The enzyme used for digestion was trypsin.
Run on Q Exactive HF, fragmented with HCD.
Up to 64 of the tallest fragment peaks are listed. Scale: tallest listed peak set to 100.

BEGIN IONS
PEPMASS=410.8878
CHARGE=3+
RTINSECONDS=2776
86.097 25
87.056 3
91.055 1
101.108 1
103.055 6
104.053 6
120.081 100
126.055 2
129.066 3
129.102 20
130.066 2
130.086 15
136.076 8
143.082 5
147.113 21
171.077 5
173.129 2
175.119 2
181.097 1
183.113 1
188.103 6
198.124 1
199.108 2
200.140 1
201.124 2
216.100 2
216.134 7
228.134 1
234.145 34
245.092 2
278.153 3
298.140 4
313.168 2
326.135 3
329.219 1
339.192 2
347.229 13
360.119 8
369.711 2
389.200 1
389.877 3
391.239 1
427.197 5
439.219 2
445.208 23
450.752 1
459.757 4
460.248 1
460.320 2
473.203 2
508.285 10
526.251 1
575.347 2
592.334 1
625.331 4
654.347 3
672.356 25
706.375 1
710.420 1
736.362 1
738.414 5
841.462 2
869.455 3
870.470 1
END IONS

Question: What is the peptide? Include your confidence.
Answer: NTPERLELMK
Confidence: 0.99

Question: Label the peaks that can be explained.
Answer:
  147.113 y1
  278.153 y2
  391.239 y3
  459.757 y7(2+)
  508.285 y8(2+)
  339.192 y8(3+)
  216.100 b2
  129.102 y1-18
  130.086 y1-17
  450.752 y7-18(2+)
  87.056 a1
  188.103 a2
  625.331 internal PERLE
  738.414 internal PERLEL
  86.097 L/I immonium
  101.108 K immonium
  104.053 M immonium